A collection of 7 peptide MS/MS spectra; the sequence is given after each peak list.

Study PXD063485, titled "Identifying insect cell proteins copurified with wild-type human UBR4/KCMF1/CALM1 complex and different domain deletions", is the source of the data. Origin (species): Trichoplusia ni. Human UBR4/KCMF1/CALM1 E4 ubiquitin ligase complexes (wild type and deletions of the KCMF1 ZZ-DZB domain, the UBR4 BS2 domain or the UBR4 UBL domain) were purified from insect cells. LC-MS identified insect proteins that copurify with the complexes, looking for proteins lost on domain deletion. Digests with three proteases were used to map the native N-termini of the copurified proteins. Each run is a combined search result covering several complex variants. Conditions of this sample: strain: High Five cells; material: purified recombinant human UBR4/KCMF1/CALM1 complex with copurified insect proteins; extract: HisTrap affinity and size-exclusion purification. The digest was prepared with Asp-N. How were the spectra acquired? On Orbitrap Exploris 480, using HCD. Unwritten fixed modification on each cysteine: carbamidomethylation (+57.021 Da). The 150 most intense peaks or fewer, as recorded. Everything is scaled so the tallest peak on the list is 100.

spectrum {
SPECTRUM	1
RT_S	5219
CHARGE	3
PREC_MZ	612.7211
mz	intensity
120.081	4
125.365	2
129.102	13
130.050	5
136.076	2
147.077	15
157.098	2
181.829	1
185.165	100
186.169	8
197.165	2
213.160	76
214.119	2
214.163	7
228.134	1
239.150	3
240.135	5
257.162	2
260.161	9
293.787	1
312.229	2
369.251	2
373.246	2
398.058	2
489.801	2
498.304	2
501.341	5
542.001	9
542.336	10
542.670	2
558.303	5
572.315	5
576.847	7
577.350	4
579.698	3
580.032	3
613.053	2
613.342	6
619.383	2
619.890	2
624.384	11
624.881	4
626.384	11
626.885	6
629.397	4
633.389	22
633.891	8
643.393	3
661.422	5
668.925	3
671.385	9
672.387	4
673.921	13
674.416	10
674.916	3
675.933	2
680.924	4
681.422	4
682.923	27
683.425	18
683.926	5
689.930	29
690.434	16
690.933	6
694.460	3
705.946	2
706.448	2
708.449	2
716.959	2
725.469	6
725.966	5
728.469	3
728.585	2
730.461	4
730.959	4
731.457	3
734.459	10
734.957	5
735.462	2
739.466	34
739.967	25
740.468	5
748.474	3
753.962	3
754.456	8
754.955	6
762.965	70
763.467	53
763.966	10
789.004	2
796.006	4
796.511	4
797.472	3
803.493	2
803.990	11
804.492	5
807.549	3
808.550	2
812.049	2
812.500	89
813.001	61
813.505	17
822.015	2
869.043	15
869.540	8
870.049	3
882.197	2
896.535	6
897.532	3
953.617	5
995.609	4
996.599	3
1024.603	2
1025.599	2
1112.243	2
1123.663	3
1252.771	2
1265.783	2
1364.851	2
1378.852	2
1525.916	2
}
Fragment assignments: 147.077 (y1) | 260.161 (y2) | 373.246 (y3) | 501.341 (y4) | 629.397 (y5) | 728.469 (y6) | 953.617 (y8) | 705.946 (y12²⁺) | 734.459 (y13²⁺) | 762.965 (y14²⁺) | 812.500 (y15²⁺) | 542.001 (y15³⁺) | 869.043 (y16²⁺) | 579.698 (y16³⁺) | 213.160 (b2) | 312.229 (b3) | 369.251 (b4) | 789.004 (b15²⁺) | 130.050 (y1-NH3) | 753.962 (y14-H2O²⁺) | 754.456 (y14-NH3²⁺) | 803.493 (y15-H2O²⁺) | 803.990 (y15-NH3²⁺) | 185.165 (a2) | 129.102 (internal-VG-CO) | 157.098 (internal-VG) | 214.119 (internal-VGG) | 228.134 (internal-VQ) | 257.162 (internal-QK) | 694.460 (internal-PKVQKL) | 186.169 (a2+i) | 214.163 (b2+i) | 542.336 (y15³⁺+i) | 542.670 (y15³⁺+2i) | 580.032 (y16³⁺+i) | 706.448 (y12²⁺+i) | 734.957 (y13²⁺+i) | 735.462 (y13²⁺+2i) | 754.955 (y14-NH3²⁺+i) | 763.467 (y14²⁺+i) | 763.966 (y14²⁺+2i) | 804.492 (y15-NH3²⁺+i) | 813.001 (y15²⁺+i) | 813.505 (y15²⁺+2i) | 869.540 (y16²⁺+i) | 870.049 (y16²⁺+2i)
Match: VLVGGSTRIPKVQKLLQ [0.99]
Cleavages seen: 12 of 16
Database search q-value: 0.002

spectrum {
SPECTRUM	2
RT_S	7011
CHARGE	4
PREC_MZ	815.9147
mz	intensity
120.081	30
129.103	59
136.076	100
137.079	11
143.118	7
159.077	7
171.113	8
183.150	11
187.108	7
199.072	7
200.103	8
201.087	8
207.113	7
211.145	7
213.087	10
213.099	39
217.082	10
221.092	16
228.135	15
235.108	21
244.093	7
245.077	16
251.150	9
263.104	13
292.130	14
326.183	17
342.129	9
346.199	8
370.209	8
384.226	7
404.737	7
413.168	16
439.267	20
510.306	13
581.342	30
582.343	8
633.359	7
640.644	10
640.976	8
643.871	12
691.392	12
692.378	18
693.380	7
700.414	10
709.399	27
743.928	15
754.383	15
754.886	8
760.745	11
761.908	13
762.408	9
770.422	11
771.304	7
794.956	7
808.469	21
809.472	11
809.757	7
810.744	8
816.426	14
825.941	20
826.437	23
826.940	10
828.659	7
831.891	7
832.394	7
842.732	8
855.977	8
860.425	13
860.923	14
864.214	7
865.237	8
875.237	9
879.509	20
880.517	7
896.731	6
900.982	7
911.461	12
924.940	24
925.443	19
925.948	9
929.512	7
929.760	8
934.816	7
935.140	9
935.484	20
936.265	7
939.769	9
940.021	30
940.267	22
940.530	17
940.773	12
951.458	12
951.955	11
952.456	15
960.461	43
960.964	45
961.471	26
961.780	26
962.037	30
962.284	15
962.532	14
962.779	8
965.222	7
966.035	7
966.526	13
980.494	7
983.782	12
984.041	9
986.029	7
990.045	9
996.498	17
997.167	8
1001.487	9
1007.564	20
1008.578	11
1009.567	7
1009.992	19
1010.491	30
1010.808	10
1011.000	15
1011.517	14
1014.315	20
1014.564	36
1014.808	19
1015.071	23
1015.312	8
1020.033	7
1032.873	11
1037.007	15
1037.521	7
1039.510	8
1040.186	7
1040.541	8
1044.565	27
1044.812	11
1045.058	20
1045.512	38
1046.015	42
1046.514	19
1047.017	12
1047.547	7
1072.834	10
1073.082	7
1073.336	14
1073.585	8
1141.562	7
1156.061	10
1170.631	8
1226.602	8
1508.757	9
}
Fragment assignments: 213.099 (y2) | 326.183 (y3) | 439.267 (y4) | 510.306 (y5) | 581.342 (y6) | 709.399 (y7) | 808.469 (y8) | 404.737 (y8²⁺) | 879.509 (y9) | 1007.564 (y11) | 1170.631 (y12) | 263.104 (b2) | 951.458 (b8) | 754.383 (b13²⁺) | 860.425 (b15²⁺) | 924.940 (b16²⁺) | 960.461 (b17²⁺) | 640.644 (b17³⁺) | 1009.992 (b18²⁺) | 1045.512 (b19²⁺) | 1226.602 (b23²⁺) | 692.378 (y7-NH3) | 761.908 (y16-H2O²⁺) | 1001.487 (b18-NH3²⁺) | 1037.007 (b19-NH3²⁺) | 235.108 (a2) | 143.118 (internal-AV-CO) | 171.113 (internal-AV) | 200.103 (internal-QA) | 201.087 (internal-EA) | 213.087 (internal-PD) | 217.082 (internal-DE-CO) | 221.092 (internal-YG) | 228.135 (internal-LN) | 245.077 (internal-DE) | 251.150 (internal-LH) | 292.130 (internal-AYG) | 342.129 (internal-PDE) | 370.209 (internal-AAVQ) | 384.226 (internal-QAAI) | 413.168 (internal-PDEA) | 120.081 (Imm-F) | 136.076 (Imm-Y) | 137.079 (Imm-Y+i) | 582.343 (y6+i) | 640.976 (b17³⁺+i) | 693.380 (y7-NH3+i) | 754.886 (b13²⁺+i) | 762.408 (y16-H2O²⁺+i) | 809.472 (y8+i) | 860.923 (b15²⁺+i) | 880.517 (y9+i) | 925.443 (b16²⁺+i) | 925.948 (b16²⁺+2i) | 952.456 (b8+i) | 960.964 (b17²⁺+i) | 961.471 (b17²⁺+2i) | 1010.491 (b18²⁺+i) | 1011.000 (b18²⁺+2i) | 1046.015 (b19²⁺+i) | 1046.514 (b19²⁺+2i) | 1047.017 (b19²⁺+3i)
Match: DFFNGKELNKSINPDEAVAYGAAVQAAILHG selected as M+1 [0.99]
Cleavages seen: 17 of 30
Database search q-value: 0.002

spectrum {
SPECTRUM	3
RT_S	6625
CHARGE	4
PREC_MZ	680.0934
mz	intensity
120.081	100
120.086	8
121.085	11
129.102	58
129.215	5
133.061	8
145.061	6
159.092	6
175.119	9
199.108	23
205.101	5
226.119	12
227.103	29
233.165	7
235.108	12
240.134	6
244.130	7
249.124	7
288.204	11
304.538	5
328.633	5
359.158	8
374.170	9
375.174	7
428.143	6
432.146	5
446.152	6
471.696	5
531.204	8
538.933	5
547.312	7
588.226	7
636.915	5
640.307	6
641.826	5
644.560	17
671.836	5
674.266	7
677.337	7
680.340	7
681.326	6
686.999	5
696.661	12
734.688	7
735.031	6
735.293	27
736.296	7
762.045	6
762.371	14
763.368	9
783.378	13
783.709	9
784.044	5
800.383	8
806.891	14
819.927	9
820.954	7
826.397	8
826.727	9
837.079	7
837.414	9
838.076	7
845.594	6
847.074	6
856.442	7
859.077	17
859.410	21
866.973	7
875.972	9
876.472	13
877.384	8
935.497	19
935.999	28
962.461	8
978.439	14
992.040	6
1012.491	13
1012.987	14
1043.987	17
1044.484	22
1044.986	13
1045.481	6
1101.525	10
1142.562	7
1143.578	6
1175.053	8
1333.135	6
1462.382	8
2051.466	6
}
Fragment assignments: 547.312 (y5) | 820.954 (y14²⁺) | 935.497 (y17²⁺) | 992.040 (y18²⁺) | 244.130 (b2) | 359.158 (b3) | 531.204 (b5) | 588.226 (b6) | 735.293 (b7) | 806.891 (b15²⁺) | 226.119 (b2-H2O) | 227.103 (b2-NH3) | 120.081 (Imm-F) | 121.085 (Imm-F+i) | 736.296 (b7+i) | 935.999 (y17²⁺+i)
Match: DKDGN[+0.9840]GFISAAELRHVMTNLGEKLT [0.85]
Cleavages seen: 9 of 24
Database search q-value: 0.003

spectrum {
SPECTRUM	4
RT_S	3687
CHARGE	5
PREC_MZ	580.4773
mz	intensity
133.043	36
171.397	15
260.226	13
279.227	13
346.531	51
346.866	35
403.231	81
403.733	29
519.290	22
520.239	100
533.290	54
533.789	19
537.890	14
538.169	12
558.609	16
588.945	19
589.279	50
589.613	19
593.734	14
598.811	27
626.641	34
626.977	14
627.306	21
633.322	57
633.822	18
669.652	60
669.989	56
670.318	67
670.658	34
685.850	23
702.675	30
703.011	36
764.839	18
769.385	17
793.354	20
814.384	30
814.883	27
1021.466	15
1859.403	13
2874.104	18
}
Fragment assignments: 520.239 (y4) | 633.322 (y5) | 793.354 (y6) | 1021.466 (y8) | 403.231 (b7²⁺) | 533.290 (b9²⁺) | 598.811 (b10²⁺) | 685.850 (b12²⁺) | 814.384 (b14²⁺) | 588.945 (b15³⁺) | 626.641 (b16³⁺) | 669.652 (b17³⁺) | 702.675 (b18³⁺) | 627.306 (y10-H2O²⁺) | 133.043 (Imm-C(cam)) | 403.733 (b7²⁺+i) | 533.789 (b9²⁺+i) | 626.977 (b16³⁺+i) | 669.989 (b17³⁺+i) | 670.318 (b17³⁺+2i) | 670.658 (b17³⁺+3i) | 703.011 (b18³⁺+i) | 814.883 (b14²⁺+i)
Match: RAHGRINPYMSSPCHIEVCLSERE [0.90]
Cleavages seen: 11 of 23
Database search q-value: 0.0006

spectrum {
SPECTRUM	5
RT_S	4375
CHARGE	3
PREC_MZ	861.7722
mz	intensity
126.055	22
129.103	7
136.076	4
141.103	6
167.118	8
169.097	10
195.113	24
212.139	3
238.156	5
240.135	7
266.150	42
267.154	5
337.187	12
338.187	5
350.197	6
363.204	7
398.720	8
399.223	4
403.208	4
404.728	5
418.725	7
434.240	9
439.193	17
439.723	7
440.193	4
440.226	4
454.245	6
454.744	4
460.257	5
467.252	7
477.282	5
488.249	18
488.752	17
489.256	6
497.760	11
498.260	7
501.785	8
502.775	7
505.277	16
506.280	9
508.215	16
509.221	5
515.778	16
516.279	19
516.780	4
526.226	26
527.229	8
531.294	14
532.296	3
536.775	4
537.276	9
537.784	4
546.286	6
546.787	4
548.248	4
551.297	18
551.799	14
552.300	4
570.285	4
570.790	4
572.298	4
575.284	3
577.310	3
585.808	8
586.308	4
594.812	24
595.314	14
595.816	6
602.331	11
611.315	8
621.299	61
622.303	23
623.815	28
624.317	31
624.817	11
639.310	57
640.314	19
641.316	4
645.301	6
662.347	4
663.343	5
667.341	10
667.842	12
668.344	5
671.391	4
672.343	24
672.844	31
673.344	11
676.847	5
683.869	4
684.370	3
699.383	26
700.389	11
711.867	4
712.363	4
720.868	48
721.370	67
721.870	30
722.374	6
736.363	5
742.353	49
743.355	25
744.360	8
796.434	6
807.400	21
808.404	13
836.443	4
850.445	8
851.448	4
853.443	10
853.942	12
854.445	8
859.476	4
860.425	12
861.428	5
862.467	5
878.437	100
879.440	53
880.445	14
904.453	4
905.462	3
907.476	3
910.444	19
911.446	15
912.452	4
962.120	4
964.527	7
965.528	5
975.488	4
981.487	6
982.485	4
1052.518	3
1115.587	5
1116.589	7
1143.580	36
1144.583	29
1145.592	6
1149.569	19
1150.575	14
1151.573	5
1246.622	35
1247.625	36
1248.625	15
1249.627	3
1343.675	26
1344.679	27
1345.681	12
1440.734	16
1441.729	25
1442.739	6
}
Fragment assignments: 548.248 (y5) | 645.301 (y6) | 742.353 (y7) | 910.444 (y9) | 981.487 (y10) | 1052.518 (y11) | 1149.569 (y12) | 575.284 (y12²⁺) | 1246.622 (y13) | 623.815 (y13²⁺) | 1343.675 (y14) | 672.343 (y14²⁺) | 1440.734 (y15) | 720.868 (y15²⁺) | 853.443 (y18²⁺) | 439.193 (b4) | 526.226 (b5) | 639.310 (b6) | 736.363 (b7) | 807.400 (b8) | 878.437 (b9) | 439.723 (b9²⁺) | 975.488 (b10) | 488.249 (b10²⁺) | 536.775 (b11²⁺) | 1143.580 (b12) | 572.298 (b12²⁺) | 1247.625 (b26²⁺) | 663.343 (y14-H2O²⁺) | 711.867 (y15-H2O²⁺) | 508.215 (b5-H2O) | 621.299 (b6-H2O) | 611.315 (a6) | 850.445 (a9) | 1115.587 (a12) | 141.103 (internal-PA-CO) | 167.118 (internal-PP-CO) | 169.097 (internal-PA) | 195.113 (internal-PP) | 240.135 (internal-PAA) | 266.150 (internal-APP) | 337.187 (internal-PAAP) | 363.204 (internal-PPAP) | 403.208 (internal-APPH) | 434.240 (internal-PAAPP) | 460.257 (internal-PPAPP) | 505.277 (internal-PAAPPA) | 531.294 (internal-PPPPAA) | 136.076 (Imm-Y) | 267.154 (internal-APP+i) | 338.187 (internal-PAAP+i) | 440.193 (b4+i) | 440.226 (b9²⁺+i) | 488.752 (b10²⁺+i) | 489.256 (b10²⁺+2i) | 506.280 (internal-PAAPPA+i) | 509.221 (b5-H2O+i) | 527.229 (b5+i) | 532.296 (internal-PPPPAA+i) | 622.303 (b6-H2O+i) | 624.317 (y13²⁺+i) | 624.817 (y13²⁺+2i) | 640.314 (b6+i) | 641.316 (b6+2i) | 672.844 (y14²⁺+i) | 673.344 (y14²⁺+2i) | 712.363 (y15-H2O²⁺+i) | 721.370 (y15²⁺+i) | 721.870 (y15²⁺+2i) | 722.374 (y15²⁺+3i) | 743.355 (y7+i) | 744.360 (y7+2i) | 808.404 (b8+i) | 851.448 (a9+i) | 853.942 (y18²⁺+i) | 854.445 (y18²⁺+2i) | 879.440 (b9+i) | 880.445 (b9+2i) | 911.446 (y9+i) | 912.452 (y9+2i) | 982.485 (y10+i) | 1144.583 (b12+i) | 1145.592 (b12+2i) | 1150.575 (y12+i) | 1151.573 (y12+2i) | 1344.679 (y14+i) | 1345.681 (y14+2i) | 1441.729 (y15+i) | 1442.739 (y15+2i)
Match: DSVHSLPAAPPAPPPPAAPAPPHASYA [0.99]
Cleavages seen: 19 of 26
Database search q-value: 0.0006

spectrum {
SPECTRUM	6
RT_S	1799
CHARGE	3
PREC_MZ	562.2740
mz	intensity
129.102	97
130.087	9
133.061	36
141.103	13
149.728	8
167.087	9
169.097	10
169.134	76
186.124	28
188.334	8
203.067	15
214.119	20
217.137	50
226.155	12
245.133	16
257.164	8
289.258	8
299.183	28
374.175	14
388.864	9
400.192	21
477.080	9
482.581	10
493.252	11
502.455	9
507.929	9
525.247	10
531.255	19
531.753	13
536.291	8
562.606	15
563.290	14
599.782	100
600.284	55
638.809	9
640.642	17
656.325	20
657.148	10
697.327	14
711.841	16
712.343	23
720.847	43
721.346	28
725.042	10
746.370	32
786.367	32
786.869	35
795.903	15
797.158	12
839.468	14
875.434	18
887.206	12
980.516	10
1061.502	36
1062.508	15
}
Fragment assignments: 875.434 (y10) | 1061.502 (y12) | 531.255 (y12²⁺) | 599.782 (y13²⁺) | 656.325 (y14²⁺) | 720.847 (y15²⁺) | 786.367 (y16²⁺) | 245.133 (b2) | 374.175 (b3) | 711.841 (y15-H2O²⁺) | 217.137 (a2) | 531.753 (y12²⁺+i) | 600.284 (y13²⁺+i) | 712.343 (y15-H2O²⁺+i) | 721.346 (y15²⁺+i) | 786.869 (y16²⁺+i) | 1062.508 (y12+i)
Match: LMELHGEGGSGKRGEAG [0.90]
Cleavages seen: 6 of 16
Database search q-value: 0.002

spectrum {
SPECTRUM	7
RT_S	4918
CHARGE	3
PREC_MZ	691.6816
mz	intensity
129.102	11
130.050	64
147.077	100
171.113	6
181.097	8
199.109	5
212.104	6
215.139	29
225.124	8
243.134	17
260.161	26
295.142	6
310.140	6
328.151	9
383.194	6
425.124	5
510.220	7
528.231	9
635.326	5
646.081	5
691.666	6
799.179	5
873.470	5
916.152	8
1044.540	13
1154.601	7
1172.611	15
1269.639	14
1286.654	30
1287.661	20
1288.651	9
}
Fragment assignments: 147.077 (y1) | 260.161 (y2) | 243.134 (b2) | 1172.611 (b11) | 1286.654 (b12) | 130.050 (y1-NH3) | 225.124 (b2-H2O) | 383.194 (b4-H2O) | 1154.601 (b11-H2O) | 1269.639 (b12-NH3) | 215.139 (a2) | 171.113 (internal-LG) | 181.097 (internal-PT-H2O) | 199.109 (internal-PT) | 212.104 (internal-NP) | 310.140 (internal-PTE-H2O) | 328.151 (internal-PTE) | 528.231 (internal-PTEAE) | 1287.661 (b12+i)
Match: ELGTVMRSLGQNPTEAELQ [0.90]
Cleavages seen: 5 of 18
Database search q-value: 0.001